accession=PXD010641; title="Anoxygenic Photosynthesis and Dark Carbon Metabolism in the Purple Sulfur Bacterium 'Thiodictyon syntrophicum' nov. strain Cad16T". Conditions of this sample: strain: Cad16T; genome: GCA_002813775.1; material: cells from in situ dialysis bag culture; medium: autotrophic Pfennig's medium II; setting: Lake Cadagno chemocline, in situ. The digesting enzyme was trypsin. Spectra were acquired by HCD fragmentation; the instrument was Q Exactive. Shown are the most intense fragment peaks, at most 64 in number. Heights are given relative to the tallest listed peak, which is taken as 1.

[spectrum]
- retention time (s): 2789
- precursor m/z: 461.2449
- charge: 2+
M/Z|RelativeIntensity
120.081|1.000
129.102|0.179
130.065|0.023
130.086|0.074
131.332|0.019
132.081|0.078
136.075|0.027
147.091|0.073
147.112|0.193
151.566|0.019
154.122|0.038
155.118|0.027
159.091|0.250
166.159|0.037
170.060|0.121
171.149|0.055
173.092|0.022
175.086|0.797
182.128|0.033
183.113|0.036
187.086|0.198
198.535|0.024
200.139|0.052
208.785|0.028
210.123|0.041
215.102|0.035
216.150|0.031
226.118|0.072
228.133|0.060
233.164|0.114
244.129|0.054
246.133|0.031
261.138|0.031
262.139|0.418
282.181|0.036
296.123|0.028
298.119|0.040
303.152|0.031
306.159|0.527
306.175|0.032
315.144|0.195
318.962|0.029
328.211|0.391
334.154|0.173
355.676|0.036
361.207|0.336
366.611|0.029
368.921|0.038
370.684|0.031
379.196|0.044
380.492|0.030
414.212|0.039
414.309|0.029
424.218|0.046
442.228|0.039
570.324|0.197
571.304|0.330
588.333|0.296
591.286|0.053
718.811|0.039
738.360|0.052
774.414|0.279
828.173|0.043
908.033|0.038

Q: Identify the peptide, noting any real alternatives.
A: FWQVVDK - 99%

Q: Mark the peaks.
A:
120.081	immonium F
129.102	y1-H2O
130.086	y1-NH3
147.112	y1
159.091	immonium W
200.139	int. QV-CO
215.102	int. VD
228.133	int. QV
244.129	y2-H2O
262.139	y2
306.159	a2
315.144	int. WQ
334.154	b2
361.207	y3
379.196	y6-NH3++
414.212	int. WQV
442.228	int. QVVD
570.324	y5-H2O
571.304	y5-NH3
588.333	y5
774.414	y6

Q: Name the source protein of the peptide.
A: Acetyl-coenzyme A synthetase (acsA, A0A2K8UFN0), residues 341 to 347.